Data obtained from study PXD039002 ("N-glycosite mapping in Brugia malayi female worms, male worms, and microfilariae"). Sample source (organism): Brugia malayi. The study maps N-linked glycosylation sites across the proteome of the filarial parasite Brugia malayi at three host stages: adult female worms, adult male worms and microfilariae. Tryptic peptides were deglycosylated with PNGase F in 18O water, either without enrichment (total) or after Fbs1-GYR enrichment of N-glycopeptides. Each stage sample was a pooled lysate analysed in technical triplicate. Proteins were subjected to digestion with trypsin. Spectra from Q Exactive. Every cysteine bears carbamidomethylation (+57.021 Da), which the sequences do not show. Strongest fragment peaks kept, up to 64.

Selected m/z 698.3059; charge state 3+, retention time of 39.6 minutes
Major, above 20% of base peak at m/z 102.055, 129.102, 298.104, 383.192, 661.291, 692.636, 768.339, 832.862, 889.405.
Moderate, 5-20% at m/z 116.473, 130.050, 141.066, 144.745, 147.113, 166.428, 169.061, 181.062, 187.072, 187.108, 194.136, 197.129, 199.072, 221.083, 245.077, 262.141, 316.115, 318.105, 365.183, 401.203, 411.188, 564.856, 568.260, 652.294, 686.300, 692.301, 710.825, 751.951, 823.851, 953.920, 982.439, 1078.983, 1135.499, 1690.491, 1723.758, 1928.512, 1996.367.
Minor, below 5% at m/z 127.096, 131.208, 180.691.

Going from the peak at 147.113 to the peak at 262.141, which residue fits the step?
Here the gap is 115.028, a match for aspartate (D) with its residue mass of 115.027.

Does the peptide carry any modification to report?
None to report.

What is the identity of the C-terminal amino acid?
The residue is lysine (K).

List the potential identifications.
EGEIEDVGEDEEEDKKDK
Conf.: firm, 99%

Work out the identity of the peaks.
y1 +K 147.113, y2 +D 262.141, y9(2+) 568.260, y11(2+) +GE 661.291, y12(2+) +V 710.825, y13(2+) +D 768.339, y14(2+) +E 832.862, y15(2+) +I 889.405, y16(2+) +E 953.920, y17(2+) +G 982.439, b2 +EG 187.072, b3 +E 316.115, y1-18 129.102, y3-17(2+) 187.108, y11-18(2+) 652.294, y14-18(2+) 823.851, b2-18 169.061, b3-18 298.104, b4-18 411.188, a1 102.055, precursor-18(3+) 692.301, precursor-17(3+) 692.636, int. ED 245.077